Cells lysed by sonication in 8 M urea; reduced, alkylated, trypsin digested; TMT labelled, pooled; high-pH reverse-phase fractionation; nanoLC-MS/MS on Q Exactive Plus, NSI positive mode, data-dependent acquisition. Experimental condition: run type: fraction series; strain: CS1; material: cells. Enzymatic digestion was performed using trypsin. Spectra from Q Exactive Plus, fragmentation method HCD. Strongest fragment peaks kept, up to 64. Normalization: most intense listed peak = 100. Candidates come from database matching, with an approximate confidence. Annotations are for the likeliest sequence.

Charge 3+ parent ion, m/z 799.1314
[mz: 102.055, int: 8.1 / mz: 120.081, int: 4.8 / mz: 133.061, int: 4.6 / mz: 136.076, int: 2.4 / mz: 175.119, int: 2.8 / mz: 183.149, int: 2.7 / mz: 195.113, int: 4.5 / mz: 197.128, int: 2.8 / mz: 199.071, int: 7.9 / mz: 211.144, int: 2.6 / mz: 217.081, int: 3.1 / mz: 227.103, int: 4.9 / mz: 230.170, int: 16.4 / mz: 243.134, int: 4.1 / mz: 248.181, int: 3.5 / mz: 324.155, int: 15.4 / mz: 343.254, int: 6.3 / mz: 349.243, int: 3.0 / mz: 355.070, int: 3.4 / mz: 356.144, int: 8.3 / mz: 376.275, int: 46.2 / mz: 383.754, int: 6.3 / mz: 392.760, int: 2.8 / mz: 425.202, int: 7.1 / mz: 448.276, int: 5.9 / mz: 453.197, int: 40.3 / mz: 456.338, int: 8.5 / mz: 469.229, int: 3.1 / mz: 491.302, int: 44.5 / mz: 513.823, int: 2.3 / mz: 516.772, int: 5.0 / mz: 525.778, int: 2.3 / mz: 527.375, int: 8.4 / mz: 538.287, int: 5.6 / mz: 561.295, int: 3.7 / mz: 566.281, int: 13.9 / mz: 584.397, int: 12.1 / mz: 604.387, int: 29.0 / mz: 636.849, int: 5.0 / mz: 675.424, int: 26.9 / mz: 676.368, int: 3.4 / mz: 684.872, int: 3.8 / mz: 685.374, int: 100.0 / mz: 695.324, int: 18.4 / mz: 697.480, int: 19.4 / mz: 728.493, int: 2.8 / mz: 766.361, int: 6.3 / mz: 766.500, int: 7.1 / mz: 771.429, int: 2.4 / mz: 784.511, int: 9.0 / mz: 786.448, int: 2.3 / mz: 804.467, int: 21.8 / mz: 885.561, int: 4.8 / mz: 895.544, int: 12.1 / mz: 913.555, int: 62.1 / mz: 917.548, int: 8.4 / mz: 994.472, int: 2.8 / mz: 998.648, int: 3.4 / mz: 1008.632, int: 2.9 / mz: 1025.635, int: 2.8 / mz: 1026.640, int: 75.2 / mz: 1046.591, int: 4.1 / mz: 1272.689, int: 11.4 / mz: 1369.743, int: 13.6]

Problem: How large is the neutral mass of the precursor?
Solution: Mass (neutral) 2394.372 Da, computed as (m/z − 1.00728) × 3.

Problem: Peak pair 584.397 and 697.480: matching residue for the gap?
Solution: Gap of 113.083 observed, consistent with residue mass 113.084 for leucine or isoleucine (L/I).

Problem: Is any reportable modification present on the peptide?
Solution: Yes, modified as follows: a TMT 6/10/11-plex tag on the N-terminus and a TMT 6/10/11-plex tag on K18.

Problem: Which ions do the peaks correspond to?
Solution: y10 2+ at 685.374 | b8 at 1026.640 | b7 at 913.555 | y1 at 376.275 | y2 at 491.302 | int PPEE at 453.197 | y3 at 604.387 | y4 at 675.424 | y5 at 804.467 | b5 at 697.480 | int PPEEIE at 695.324 | tag ion at 230.170 | int PPE at 324.155 | int PPEEI at 566.281 | y10 at 1369.743 | b4 at 584.397 | b7-H2O at 895.544 | y9 at 1272.689 | b6 at 784.511 | b2 at 456.338 | b3 at 527.375 | y6 at 917.548 | int PEE at 356.144 | imm. E at 102.055 | int SE-H2O at 199.071 | b6-H2O at 766.500 | b1 at 343.254 | y9 2+ at 636.849 | int PE at 227.103 | a7 at 885.561 | int PP at 195.113 | int EL at 243.134 | y7 at 1046.591 | a8 at 998.648 | y10-H2O 2+ at 676.368 | int PEEI at 469.229 | int SE at 217.081 | b8-H2O at 1008.632 | int LP-CO at 183.149 | int LP at 211.144 | y5-H2O at 786.448

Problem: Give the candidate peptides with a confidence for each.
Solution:
  [+229.1629]-LIAGLSELPPEEIEAIDK[+229.1629] (0.99)

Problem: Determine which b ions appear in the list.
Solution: b1, b2, b3, b4, b5, b6, b7 and b8.

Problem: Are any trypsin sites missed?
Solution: No, none.

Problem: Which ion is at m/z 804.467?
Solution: Peak m/z 804.467 -> y5: the last 5 residues (EAIDK), charge 1+.